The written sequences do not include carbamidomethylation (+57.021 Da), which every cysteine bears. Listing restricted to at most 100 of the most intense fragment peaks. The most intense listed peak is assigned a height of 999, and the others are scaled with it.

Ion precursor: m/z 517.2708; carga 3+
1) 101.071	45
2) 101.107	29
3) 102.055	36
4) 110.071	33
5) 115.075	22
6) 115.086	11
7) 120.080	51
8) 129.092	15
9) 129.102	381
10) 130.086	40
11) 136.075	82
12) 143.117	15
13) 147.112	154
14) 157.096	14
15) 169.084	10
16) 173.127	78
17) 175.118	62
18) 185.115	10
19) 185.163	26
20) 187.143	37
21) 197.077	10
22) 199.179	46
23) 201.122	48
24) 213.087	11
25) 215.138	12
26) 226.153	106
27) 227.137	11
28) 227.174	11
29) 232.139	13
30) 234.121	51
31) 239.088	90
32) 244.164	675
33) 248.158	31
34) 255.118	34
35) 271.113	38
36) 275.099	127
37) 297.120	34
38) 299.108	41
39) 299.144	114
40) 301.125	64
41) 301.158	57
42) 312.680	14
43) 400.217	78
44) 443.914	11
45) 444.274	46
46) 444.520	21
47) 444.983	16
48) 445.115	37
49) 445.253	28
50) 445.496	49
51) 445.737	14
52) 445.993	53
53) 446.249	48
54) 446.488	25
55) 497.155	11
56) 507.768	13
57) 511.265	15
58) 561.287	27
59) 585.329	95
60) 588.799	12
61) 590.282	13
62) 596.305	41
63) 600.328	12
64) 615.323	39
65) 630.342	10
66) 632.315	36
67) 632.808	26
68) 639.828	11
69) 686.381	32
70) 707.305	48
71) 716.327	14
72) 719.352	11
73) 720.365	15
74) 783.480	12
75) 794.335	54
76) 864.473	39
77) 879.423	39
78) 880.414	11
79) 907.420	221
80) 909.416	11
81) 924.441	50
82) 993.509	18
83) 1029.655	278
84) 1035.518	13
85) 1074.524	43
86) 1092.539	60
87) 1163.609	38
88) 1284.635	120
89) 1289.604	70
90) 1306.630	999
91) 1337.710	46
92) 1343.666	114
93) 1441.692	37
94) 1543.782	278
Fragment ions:
* 147.112 = y(1)
* 244.164 = y(2)
* 707.305 = b(5)
* 794.335 = b(6)
* 907.420 = b(7)
* 1035.518 = b(8)
* 1092.539 = b(9)
* 596.305 = b(10)++
* 1306.630 = b(11)
* 129.102 = y(1)-H2O
* 130.086 = y(1)-NH3
* 226.153 = y(2)-H2O
* 227.137 = y(2)-NH3
* 1074.524 = b(9)-H2O
* 1289.604 = b(11)-NH3
* 879.423 = a(7)
* 511.265 = precursor-H2O+++
* 157.096 = internal GV
* 173.127 = internal SL-CO
* 201.122 = internal SL
* 213.087 = internal DP
* 400.217 = internal KGVD
* 101.071 = imm Q
* 101.107 = imm K
* 102.055 = imm E
* 136.075 = imm Y
Best match: (carb)-SQRYESLKGVDPK, more likely than not
Observed mass: 1548.791 Da

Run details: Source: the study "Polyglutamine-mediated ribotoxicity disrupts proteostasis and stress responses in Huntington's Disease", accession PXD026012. The study covers Homo sapiens and Mus musculus. Recorded for this sample: method: HCD, Orbitrap MS/MS peak list (MaxQuant). The protease here was trypsin. These are deconvoluted peaks, so an ion of higher charge, the precursor included, can appear at its 1+ m/z.